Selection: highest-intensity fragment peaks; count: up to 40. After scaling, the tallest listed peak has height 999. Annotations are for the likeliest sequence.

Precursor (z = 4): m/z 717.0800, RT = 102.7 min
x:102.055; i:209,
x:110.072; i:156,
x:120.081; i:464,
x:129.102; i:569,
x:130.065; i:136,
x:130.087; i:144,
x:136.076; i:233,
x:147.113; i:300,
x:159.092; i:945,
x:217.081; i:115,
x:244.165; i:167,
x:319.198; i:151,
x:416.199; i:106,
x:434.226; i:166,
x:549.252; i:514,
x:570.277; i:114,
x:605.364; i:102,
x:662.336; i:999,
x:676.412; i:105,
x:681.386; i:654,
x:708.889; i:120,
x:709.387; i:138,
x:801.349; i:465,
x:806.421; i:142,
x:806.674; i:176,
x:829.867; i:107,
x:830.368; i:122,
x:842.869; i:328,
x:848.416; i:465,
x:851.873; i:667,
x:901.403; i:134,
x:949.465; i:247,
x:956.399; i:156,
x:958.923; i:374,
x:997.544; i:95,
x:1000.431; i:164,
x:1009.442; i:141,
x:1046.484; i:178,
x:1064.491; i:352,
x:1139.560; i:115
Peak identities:
147.113: y_1 +K
319.198: y_3 +TA
434.226: y_4 +D
549.252: y_5 +D
662.336: y_6 +L
848.416: y_7 +W
949.465: y_8 +T
1064.491: y_9 +D
956.399: b_8
801.349: b_14 2+
851.873: b_15 2+ +T
901.403: b_16 2+ +V
958.923: b_17 2+ +D
1009.442: b_18 2+ +T
129.102: y_1-H2O
130.087: y_1-NH3
416.199: y_7-NH3 2+
1046.484: y_9-H2O
842.869: b_15-H2O 2+
1000.431: b_18-H2O 2+
217.081: internal-ES
102.055: imm E
120.081: imm F
136.076: imm Y
159.092: imm W
Best match: KYEFGESDLRSACDTVDTWLDDTAK
How sure: 0.90
Modified residues: none
Error: +3.4 ppm
Protein match: Cytoplasmic dynein 1 heavy chain 1 (Dync1h1, Q9JHU4)
Protein positions: 4202-4226
Measured neutral mass: 2864.291 Da

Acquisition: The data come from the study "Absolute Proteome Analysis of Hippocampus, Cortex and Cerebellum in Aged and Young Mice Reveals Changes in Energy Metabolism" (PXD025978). Species: Mus musculus. The sample: strain: C57BL/10J; extract: SDS lysate, MED FASP LysC and trypsin digest. Digestion was done with trypsin. Spectra from Q Exactive HF, fragmentation method HCD.